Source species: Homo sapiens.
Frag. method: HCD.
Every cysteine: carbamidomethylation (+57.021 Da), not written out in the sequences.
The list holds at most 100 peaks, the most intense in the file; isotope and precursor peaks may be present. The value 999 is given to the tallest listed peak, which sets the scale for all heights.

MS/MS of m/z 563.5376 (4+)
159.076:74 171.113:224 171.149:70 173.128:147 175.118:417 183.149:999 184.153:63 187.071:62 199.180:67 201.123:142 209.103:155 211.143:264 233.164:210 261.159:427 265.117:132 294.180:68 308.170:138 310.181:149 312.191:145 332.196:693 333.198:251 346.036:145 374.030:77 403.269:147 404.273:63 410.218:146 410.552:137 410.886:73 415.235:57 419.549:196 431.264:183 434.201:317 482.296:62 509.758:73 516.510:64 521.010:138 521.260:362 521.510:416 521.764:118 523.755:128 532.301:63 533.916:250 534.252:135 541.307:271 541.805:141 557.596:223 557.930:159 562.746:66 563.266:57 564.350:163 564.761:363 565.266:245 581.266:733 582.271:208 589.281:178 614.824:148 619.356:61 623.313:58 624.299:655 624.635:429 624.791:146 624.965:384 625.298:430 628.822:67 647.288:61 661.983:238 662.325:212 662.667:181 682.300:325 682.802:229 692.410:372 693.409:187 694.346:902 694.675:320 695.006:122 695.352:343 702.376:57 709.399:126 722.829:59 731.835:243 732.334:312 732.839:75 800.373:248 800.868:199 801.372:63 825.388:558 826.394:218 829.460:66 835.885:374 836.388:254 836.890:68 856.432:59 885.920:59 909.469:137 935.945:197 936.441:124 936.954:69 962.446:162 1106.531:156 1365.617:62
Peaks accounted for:
* 171.11 = b2
* 173.13 = int. TV-CO
* 175.12 = y1
* 183.15 = int. LP-CO
* 184.15 = int. LP-CO isotope
* 201.12 = int. TV
* 209.10 = int. AH
* 211.14 = int. LP
* 233.16 = int. LF-CO
* 261.16 = int. LF
* 294.18 = int. PIT-H2O
* 308.17 = int. VAH
* 312.19 = int. PIT
* 434.20 = y4
* 482.30 = b5
* 521.01 = y19^4+
* 533.92 = y14^3+
* 534.25 = y14^3+ isotope
* 557.60 = y15^3+
* 557.93 = y15^3+ isotope
* 581.27 = y5
* 582.27 = y5 isotope
* 619.36 = int. PITVAH
* 624.30 = y17^3+
* 624.64 = y17^3+ isotope
* 624.79 = y11^2+
* 624.97 = y17^3+ 2nd isotope
* 625.30 = y17^3+ 3rd isotope
* 661.98 = y18^3+
* 682.30 = y12^2+
* 682.80 = y12^2+ isotope
* 694.35 = y6
* 695.35 = y6 isotope
* 722.83 = y13-H2O^2+
* 731.84 = y13^2+
* 732.33 = y13^2+ isotope
* 732.84 = y13^2+ 2nd isotope
* 800.37 = y14^2+
* 800.87 = y14^2+ isotope
* 801.37 = y14^2+ 2nd isotope
* 825.39 = y7
* 826.39 = y7 isotope
* 835.89 = y15^2+
* 836.39 = y15^2+ isotope
* 836.89 = y15^2+ 2nd isotope
* 909.47 = b17^2+
* 935.95 = y17^2+
* 936.44 = y17^2+ isotope
* 962.45 = y8
Candidate: GLPITVAHVDGQTHMLFGSDR (confident)
PTMs: none
Formula: C98H155N29O30S
Intensity explained: 63%
Species: Homo sapiens
Precursor neutral mass: 2250.121 Da
Stretches of unproven order: G1-L2, G11-T13, G18-D20